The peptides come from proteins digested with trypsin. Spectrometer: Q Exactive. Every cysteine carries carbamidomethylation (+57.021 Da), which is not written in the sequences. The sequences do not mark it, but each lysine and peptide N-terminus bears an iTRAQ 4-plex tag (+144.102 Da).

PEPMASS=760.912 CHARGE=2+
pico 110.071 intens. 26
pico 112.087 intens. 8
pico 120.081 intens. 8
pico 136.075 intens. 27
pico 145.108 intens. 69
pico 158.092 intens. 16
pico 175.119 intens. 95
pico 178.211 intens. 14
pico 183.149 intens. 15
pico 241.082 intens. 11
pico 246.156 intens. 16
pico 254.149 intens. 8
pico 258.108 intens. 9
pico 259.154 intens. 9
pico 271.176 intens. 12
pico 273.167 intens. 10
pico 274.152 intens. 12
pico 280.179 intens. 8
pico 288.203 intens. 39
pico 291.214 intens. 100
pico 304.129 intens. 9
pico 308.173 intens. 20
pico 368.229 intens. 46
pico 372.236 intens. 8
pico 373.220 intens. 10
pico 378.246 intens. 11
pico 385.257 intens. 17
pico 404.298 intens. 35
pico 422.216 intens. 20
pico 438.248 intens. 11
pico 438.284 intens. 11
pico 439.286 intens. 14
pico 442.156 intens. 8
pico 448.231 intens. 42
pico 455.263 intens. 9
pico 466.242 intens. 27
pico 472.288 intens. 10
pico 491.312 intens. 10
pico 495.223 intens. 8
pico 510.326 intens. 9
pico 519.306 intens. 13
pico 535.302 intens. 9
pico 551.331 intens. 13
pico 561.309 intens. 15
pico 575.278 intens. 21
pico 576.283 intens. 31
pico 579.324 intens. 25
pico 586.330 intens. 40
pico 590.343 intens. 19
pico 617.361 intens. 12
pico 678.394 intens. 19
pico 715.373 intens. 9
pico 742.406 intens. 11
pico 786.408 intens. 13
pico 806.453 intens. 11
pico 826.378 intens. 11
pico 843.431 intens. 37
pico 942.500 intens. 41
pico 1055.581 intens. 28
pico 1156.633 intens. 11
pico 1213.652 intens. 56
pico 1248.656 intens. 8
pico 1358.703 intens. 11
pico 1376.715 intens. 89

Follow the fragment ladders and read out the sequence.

At charge 2+, a precursor m/z of 760.912 gives a neutral mass of 1519.809 Da.

The y series is read from the C-terminus and starts from water plus a proton (19.018):
y1 175.119: +156.101 = R
y2 288.203: +113.084 = L/I
y3 385.257: +97.054 = P
y4 472.288: +87.031 = S
y ion 586.330: +114.042 = maybe N, or G + G
y ion 715.373: +129.043 = E
y ion 843.431: +128.058 = Q
y ion 942.500: +99.069 = V
y ion 1055.581: +113.081 = L/I
y ion 1156.633: +101.052 = T
y ion 1213.652: +57.019 = G
From the last y ion up to MH+: 307.16 = Y with the terminal +144.10

With a proton (1.007) as the starting point, the b ladder from the N-terminus reads:
b1 308.173: +307.166 = Y with the terminal +144.10
b3 466.242: +158.069 = a mass that would fit A + S, or G + T
b4 579.324: +113.082 = L/I
b5 678.394: +99.070 = V
b6 806.453: +128.059 = Q

The steps fix YGTLVQE(114.042 Da)SPLR, where a mass stands for residues that they leave open. L stands for leucine or isoleucine, which have the same mass.

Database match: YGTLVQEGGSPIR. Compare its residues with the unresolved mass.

GG weighs 114.043, for the gap of 114.042.
The peptide's calculated mass is 1519.812 Da.

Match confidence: 0.99
Peak labels: 112.087 = Imm-R-NH3; 136.075 = Imm-Y; 145.108 = tag ion; 158.092 = y1-NH3+; 175.119 = y1+; 258.108 = internal-QE; 271.176 = y2-NH3+; 280.179 = a1+; 288.203 = y2+; 308.173 = b1+; 368.229 = y3-NH3+; 385.257 = y3+; 422.216 = y8++; 438.248 = a3+; 448.231 = b3-H2O+; 455.263 = y4-NH3+; 466.242 = b3+; 472.288 = y4+; 551.331 = a4+; 579.324 = b4+; 586.330 = y6+; 678.394 = b5+; 715.373 = y7+; 806.453 = b6+; 843.431 = y8+; 942.500 = y9+; 1055.581 = y10+; 1156.633 = y11+; 1213.652 = y12+